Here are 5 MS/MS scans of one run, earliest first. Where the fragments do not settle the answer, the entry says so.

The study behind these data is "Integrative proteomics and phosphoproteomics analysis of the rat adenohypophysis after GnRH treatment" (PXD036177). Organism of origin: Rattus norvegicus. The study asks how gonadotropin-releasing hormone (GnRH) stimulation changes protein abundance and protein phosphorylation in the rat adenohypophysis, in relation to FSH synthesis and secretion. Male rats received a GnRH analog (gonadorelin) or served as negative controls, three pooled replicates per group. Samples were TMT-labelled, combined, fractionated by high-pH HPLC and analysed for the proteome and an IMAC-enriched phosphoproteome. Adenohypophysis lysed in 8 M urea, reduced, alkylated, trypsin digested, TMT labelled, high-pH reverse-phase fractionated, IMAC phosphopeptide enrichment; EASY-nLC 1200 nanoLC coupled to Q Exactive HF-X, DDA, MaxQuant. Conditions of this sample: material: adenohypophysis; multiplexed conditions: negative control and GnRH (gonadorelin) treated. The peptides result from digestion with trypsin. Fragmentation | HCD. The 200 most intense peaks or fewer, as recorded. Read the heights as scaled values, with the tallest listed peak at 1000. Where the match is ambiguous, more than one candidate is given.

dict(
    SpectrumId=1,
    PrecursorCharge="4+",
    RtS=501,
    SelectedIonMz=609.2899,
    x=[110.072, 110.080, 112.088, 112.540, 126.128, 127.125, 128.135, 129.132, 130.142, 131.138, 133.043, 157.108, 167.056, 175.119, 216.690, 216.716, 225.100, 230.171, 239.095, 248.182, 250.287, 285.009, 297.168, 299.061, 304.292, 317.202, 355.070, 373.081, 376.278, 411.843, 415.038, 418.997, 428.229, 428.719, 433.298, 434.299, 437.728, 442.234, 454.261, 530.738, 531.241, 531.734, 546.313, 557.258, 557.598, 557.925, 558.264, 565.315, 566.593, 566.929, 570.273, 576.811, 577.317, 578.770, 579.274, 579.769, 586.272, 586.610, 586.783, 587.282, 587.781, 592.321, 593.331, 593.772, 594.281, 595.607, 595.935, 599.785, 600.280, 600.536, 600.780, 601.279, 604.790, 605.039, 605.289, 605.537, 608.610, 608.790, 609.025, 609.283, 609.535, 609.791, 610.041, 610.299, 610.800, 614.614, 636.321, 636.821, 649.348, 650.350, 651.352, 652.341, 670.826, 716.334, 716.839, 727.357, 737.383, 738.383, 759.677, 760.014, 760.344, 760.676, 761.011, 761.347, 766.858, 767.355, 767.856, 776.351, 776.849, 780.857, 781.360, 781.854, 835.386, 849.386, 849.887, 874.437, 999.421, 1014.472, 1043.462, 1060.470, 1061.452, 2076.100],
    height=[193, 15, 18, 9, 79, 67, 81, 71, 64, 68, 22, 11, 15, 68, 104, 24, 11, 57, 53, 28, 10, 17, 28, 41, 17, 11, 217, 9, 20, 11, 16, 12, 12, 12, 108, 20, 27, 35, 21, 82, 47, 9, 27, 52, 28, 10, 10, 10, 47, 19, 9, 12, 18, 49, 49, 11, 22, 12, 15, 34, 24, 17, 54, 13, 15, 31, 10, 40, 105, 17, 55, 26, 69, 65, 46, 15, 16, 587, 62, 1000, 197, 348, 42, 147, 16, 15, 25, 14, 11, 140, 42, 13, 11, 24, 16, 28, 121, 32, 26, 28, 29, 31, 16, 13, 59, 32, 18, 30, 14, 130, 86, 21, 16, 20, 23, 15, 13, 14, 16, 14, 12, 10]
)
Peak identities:
mz,ion
376.28,y1 +K(+229.16)
433.30,y2 +G
593.33,y3 +C(+57.02)
297.17,y3++
650.35,y4 +G
737.38,y5 +S
874.44,y6 +H
437.73,y6++
776.35,y11++
317.20,b1 +(+229.16)-S
454.26,b2 +H
727.36,b5 +TGD
442.23,b6++ +R
636.32,b9++ +PYQ
716.33,b10++ +C(+57.02)
780.86,b11++ +E
849.39,b12++ +H
566.59,b12+++
595.61,b13+++ +S
614.61,b14+++ +G
428.72,y6-H2O++
604.79,prec-H2O++++
605.04,prec-NH3++++
225.10,HS internal
110.07,imm. H
112.09,imm. R-NH3
133.04,imm. C(cam)
230.17,whole tag
126.13,reporter ion
127.13,reporter ion
128.14,reporter ion
129.13,reporter ion
130.14,reporter ion
131.14,reporter ion
434.30,y2 isotope
566.93,b12+++ isotope
605.29,prec-NH3++++ isotope
605.54,prec-NH3++++ 2nd isotope
636.82,b9++ isotope
651.35,y4 isotope
716.84,b10++ isotope
738.38,y5 isotope
776.85,y11++ isotope
781.36,b11++ isotope
849.89,b12++ isotope
Hits:
1) (+229.16)-SHTGDRPYQC(+57.02)EHSGC(+57.02)GK(+229.16) (prob. 99%)

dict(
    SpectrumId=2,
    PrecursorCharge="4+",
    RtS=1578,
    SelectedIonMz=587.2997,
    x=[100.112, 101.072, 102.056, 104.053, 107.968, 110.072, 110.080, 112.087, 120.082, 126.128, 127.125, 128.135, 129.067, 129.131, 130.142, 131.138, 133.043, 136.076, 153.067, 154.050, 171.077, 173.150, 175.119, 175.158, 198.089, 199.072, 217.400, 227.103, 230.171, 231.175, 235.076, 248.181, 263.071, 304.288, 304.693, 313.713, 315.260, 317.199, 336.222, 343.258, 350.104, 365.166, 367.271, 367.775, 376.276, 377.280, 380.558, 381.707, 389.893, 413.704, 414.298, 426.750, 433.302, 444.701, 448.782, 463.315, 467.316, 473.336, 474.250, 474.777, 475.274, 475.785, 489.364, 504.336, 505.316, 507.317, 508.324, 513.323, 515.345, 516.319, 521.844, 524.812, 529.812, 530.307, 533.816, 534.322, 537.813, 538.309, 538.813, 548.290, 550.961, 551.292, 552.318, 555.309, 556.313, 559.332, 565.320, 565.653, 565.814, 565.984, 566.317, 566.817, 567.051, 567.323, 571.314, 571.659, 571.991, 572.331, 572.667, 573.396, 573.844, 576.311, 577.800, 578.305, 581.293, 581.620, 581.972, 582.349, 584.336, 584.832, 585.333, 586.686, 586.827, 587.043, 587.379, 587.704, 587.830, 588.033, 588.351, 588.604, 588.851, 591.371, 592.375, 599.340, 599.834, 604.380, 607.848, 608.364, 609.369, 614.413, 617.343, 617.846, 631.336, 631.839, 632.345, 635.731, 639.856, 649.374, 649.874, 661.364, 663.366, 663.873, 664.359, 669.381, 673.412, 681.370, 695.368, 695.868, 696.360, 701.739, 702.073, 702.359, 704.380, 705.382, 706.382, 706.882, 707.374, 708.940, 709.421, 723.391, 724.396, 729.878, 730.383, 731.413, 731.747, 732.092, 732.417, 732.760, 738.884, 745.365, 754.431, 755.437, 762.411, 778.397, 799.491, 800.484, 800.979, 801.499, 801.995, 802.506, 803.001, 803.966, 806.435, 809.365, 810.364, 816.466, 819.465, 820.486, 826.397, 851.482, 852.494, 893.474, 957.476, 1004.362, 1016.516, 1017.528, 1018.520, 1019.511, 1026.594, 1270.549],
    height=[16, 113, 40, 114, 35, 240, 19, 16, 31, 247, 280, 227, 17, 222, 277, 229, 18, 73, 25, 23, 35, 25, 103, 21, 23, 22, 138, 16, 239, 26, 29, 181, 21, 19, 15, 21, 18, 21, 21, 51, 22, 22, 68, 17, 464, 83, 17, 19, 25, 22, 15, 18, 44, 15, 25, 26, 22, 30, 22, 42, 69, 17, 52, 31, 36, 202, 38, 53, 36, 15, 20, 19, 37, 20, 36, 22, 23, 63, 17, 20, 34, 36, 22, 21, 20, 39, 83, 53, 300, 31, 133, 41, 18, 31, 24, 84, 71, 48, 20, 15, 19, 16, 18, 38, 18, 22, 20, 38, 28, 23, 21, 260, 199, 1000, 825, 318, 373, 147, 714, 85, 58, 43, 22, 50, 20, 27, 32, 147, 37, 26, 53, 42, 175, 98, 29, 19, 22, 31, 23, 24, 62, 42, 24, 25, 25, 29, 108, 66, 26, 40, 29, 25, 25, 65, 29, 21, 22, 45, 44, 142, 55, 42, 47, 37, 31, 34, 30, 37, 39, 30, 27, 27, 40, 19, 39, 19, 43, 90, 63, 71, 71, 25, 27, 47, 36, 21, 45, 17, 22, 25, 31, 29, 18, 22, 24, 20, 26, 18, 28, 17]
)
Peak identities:
mz,ion
376.28,y1 +K(+229.16)
507.32,y2 +M
608.36,y3 +T
723.39,y4 +D
565.81,b9++
631.34,b10++ +M
695.37,b11++ +Q
738.88,b12++ +S
705.38,y4-H2O
729.88,b12-H2O++
350.10,SM(+15.99)D internal
101.07,imm. Q
104.05,imm. M
112.09,imm. R-NH3
230.17,whole tag
126.13,reporter ion
127.13,reporter ion
128.14,reporter ion
129.13,reporter ion
130.14,reporter ion
131.14,reporter ion
231.18,whole tag isotope
377.28,y1 isotope
508.32,y2 isotope
566.32,b9++ isotope
566.82,b9++ 2nd isotope
567.32,b9++ 3rd isotope
609.37,y3 isotope
631.84,b10++ isotope
632.35,b10++ 2nd isotope
695.87,b11++ isotope
706.38,y4-H2O isotope
724.40,y4 isotope
730.38,b12-H2O++ isotope
Hits:
1) (+229.16)-GRPM(+15.99)VISSGMQSM(+15.99)DTMK(+229.16) (prob. 95%)

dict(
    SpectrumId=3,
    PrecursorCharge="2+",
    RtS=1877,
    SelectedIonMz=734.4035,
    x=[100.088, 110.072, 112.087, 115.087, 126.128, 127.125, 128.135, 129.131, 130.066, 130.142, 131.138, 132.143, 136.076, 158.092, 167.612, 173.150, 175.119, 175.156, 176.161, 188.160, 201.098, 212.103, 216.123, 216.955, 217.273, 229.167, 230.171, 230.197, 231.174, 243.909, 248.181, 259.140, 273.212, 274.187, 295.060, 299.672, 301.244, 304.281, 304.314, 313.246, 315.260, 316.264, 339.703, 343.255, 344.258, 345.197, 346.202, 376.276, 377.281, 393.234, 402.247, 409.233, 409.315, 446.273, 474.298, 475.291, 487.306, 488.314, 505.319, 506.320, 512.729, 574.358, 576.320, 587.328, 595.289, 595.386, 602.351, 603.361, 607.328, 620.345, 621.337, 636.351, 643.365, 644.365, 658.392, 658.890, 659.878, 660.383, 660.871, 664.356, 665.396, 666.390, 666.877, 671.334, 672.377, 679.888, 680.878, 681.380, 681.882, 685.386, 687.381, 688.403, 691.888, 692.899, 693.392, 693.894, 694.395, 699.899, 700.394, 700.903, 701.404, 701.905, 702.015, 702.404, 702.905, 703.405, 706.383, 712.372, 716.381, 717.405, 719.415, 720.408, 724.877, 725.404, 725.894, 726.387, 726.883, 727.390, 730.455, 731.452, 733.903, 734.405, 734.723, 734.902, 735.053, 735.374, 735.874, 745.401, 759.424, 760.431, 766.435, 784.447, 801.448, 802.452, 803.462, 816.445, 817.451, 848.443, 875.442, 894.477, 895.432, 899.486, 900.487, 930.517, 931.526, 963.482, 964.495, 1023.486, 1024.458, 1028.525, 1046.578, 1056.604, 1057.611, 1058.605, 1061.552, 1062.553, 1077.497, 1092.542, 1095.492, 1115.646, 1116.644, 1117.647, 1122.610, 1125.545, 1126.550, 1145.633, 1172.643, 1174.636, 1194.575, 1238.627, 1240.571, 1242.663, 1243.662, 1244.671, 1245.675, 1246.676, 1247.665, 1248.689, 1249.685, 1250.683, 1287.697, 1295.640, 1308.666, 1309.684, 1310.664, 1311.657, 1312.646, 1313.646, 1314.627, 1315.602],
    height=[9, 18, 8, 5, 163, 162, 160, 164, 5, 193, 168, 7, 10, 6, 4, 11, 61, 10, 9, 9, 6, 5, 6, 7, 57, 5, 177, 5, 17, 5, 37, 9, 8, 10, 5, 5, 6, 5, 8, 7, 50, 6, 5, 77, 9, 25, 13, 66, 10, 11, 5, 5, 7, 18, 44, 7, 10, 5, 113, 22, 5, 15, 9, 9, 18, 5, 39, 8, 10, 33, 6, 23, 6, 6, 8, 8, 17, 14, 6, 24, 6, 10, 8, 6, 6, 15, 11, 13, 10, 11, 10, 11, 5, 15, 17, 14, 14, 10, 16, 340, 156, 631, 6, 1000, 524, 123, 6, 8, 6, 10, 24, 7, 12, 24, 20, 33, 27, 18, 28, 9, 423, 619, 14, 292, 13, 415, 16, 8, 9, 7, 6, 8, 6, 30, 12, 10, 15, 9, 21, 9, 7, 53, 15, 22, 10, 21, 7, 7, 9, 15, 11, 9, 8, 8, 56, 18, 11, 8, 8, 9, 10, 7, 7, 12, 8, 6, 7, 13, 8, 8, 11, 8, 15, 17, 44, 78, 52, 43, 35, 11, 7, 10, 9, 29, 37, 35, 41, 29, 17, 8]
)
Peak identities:
mz,ion
376.28,y1 +K(+229.16)
505.32,y2 +E
620.35,y3 +D
719.42,y4 +V
1125.55,y7 +MQM(+15.99)
343.26,b1 +(+229.16)-I
474.30,b2 +M
602.35,b3 +Q
963.48,b6 +M(+15.99)VD
1092.54,b7 +E
487.31,y2-H2O
701.40,y4-H2O
802.45,y5-CH4SO
1061.55,y7-CH4SO
685.39,b4-CH4SO
899.49,b6-CH4SO
1028.53,b7-CH4SO
315.26,a1
574.36,a3
702.40,prec-CH4SO++
725.40,prec-H2O++
725.89,prec-NH3++
734.41,prec++
230.17,whole tag
126.13,reporter ion
127.13,reporter ion
128.14,reporter ion
129.13,reporter ion
130.14,reporter ion
131.14,reporter ion
132.14,reporter ion isotope
231.17,whole tag isotope
316.26,a1 isotope
344.26,b1 isotope
377.28,y1 isotope
506.32,y2 isotope
702.91,prec-CH4SO++ isotope
703.41,prec-CH4SO++ 2nd isotope
734.90,prec++ isotope
803.46,y5-CH4SO isotope
900.49,b6-CH4SO isotope
1062.55,y7-CH4SO isotope
1126.55,y7 isotope
Hits:
1) (+229.16)-IMQM(+15.99)VDEK(+229.16) (prob. 90%)
Likely interfering peptide: (+229.16)-YSDNWEAVTR, 2+, precursor 735.37. Ions: y1 175.12, y4 446.27, b3 595.29, y7 875.44, b6 1024.46, y9 1077.50, b7 1095.49

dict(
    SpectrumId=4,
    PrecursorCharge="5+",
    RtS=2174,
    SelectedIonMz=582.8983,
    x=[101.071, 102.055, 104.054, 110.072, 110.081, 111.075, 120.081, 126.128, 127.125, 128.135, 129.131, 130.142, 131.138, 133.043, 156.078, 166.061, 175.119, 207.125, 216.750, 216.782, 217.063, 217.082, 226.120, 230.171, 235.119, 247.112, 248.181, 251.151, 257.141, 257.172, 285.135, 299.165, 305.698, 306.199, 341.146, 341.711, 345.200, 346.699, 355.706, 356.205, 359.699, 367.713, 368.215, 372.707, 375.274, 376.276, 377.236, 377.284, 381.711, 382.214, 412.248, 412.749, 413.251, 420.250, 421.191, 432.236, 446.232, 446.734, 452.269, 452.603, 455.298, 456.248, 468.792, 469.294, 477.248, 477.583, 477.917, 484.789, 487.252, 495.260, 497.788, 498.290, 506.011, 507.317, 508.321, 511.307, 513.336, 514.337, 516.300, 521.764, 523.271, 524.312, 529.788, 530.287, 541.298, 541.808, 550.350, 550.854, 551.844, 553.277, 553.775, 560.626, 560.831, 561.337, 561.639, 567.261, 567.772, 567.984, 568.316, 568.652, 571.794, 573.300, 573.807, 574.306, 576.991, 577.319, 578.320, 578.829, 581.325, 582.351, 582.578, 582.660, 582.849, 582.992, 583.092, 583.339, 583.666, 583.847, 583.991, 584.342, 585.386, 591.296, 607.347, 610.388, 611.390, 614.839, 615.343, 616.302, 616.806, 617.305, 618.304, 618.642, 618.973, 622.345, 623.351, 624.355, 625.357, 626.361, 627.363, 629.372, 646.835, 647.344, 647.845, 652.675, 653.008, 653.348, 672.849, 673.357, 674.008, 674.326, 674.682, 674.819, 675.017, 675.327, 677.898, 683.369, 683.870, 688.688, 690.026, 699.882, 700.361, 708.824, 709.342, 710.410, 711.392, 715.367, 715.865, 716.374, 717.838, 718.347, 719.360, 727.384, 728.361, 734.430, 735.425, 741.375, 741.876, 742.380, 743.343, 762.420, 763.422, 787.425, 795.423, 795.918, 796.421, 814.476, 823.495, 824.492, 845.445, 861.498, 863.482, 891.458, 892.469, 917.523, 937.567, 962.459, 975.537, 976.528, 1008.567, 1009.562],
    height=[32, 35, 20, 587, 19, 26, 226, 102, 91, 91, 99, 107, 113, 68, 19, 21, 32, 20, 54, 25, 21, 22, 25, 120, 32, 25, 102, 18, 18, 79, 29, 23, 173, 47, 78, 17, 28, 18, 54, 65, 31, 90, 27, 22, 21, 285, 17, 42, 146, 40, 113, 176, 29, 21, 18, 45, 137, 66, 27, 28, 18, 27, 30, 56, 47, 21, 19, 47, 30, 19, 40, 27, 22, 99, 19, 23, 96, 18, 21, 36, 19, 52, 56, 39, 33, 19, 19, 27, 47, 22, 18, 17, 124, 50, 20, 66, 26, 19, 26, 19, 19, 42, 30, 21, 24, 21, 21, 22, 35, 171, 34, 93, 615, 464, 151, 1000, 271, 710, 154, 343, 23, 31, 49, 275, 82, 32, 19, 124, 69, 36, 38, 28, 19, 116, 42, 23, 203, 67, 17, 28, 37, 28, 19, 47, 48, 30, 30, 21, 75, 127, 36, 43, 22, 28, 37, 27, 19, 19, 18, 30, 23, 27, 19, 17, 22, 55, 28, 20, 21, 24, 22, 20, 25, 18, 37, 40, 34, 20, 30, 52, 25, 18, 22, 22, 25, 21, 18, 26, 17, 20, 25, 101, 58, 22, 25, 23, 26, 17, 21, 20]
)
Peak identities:
mz,ion
376.28,y1 +K(+229.16)
513.34,y2 +H
257.17,y2++
610.39,y3 +P
305.70,y3++
814.48,y5 +GF
529.79,y7++ +PM(+15.99)
573.30,y8++ +S
646.84,y9++ +F
715.37,y10++ +H
477.25,y10+++
560.63,y12+++ +IH
674.01,y15+++ +PQD
377.24,b1 +(+229.16)-F
524.31,b2 +F
625.36,b3 +T
762.42,b4 +H
381.71,b4++
891.46,b5 +E
446.23,b5++
616.30,b8++ +PQD
672.85,b9++ +I
741.38,b10++ +H
618.30,b13+++ +HFS
497.79,y7-CH4SO++
614.84,y9-CH4SO++
683.37,y10-CH4SO++
607.35,b3-H2O
372.71,b4-H2O++
207.13,PH-CO internal
226.12,PQ internal
235.12,PH internal
251.15,IH internal
257.14,HF-CO internal
285.14,HF internal
341.15,PQD internal
101.07,imm. Q
102.06,imm. E
104.05,imm. M
110.07,imm. H
120.08,imm. F
230.17,whole tag
126.13,reporter ion
127.13,reporter ion
128.14,reporter ion
129.13,reporter ion
130.14,reporter ion
131.14,reporter ion
111.08,imm. H isotope
306.20,y3++ isotope
382.21,b4++ isotope
446.73,b5++ isotope
477.58,y10+++ isotope
477.92,y10+++ 2nd isotope
498.29,y7-CH4SO++ isotope
514.34,y2 isotope
530.29,y7++ isotope
573.81,y8++ isotope
574.31,y8++ 2nd isotope
611.39,y3 isotope
615.34,y9-CH4SO++ isotope
616.81,b8++ isotope
617.31,b8++ 2nd isotope
618.64,b13+++ isotope
618.97,b13+++ 2nd isotope
626.36,b3 isotope
627.36,b3 2nd isotope
673.36,b9++ isotope
683.87,y10-CH4SO++ isotope
715.87,y10++ isotope
741.88,b10++ isotope
742.38,b10++ 2nd isotope
763.42,b4 isotope
892.47,b5 isotope
Hits:
1) (+229.16)-FFTHEPQDIHHFSPM(+15.99)GFPHK(+229.16) (prob. 99%)

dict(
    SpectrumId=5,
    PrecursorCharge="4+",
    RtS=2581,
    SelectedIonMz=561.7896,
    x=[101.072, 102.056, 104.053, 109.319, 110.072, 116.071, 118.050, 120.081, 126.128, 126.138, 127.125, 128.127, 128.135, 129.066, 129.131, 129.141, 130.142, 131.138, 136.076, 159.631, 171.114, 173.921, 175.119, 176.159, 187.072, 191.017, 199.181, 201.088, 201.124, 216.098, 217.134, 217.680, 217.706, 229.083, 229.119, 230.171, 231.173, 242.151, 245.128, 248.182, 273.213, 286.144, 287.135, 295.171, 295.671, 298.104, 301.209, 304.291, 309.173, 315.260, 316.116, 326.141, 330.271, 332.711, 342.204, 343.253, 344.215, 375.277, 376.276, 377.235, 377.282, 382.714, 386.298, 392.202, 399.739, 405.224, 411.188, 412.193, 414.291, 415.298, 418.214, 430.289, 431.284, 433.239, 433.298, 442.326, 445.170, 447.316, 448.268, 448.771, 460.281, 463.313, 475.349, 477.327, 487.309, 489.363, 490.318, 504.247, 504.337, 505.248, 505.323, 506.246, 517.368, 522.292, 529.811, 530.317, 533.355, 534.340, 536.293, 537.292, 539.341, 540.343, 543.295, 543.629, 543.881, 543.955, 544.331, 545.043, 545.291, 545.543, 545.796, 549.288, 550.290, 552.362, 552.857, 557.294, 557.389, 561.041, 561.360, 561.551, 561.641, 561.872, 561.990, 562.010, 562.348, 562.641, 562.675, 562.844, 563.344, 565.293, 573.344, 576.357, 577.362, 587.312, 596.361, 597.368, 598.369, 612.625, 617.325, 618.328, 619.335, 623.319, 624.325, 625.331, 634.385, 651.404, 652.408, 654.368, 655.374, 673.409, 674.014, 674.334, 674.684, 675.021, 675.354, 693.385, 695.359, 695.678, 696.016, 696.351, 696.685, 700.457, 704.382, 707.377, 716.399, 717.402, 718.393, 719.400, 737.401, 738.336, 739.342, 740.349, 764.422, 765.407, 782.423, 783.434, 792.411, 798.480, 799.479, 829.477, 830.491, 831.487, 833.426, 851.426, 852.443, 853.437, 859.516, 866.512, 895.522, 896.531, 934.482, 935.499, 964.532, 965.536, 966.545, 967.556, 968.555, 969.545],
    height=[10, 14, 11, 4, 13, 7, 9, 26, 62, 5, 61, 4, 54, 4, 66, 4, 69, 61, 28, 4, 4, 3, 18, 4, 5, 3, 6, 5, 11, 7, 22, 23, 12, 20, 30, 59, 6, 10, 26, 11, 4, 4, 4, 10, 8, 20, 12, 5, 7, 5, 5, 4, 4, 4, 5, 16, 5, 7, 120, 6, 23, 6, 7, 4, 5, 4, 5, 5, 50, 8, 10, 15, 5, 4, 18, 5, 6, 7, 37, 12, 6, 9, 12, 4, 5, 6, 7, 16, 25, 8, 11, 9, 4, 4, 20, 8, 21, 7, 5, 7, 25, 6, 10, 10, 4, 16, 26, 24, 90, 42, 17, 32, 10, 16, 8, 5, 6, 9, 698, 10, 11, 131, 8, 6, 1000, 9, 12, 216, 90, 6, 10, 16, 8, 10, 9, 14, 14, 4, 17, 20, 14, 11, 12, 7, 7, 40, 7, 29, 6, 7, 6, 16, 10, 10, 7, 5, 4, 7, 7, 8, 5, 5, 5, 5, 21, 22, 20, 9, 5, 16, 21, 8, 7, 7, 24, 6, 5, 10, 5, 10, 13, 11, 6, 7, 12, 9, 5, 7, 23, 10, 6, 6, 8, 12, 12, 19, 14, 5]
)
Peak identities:
mz,ion
376.28,y1 +K(+229.16)
505.32,y2 +E
576.36,y3 +A
964.53,y6 +QLM(+15.99)
343.25,b1 +(+229.16)-L
573.34,b3 +TE
704.38,b4 +M
833.43,b5 +E
934.48,b6 +T
487.31,y2-H2O
315.26,a1
557.29,prec-H2O++++
101.07,imm. Q
102.06,imm. E
104.05,imm. M
230.17,whole tag
126.13,reporter ion
127.13,reporter ion
128.13,reporter ion
128.14,reporter ion
129.13,reporter ion
129.14,reporter ion
130.14,reporter ion
131.14,reporter ion
231.17,whole tag isotope
377.28,y1 isotope
577.36,y3 isotope
Hits:
1) (+229.16)-LTEMETMQSQLM(+15.99)AEK(+229.16) (prob. 70%)
2) (+229.16)-LTEMETM(+15.99)QSQLMAEK(+229.16) (prob. 15%)
The doubt is over which residue is modified.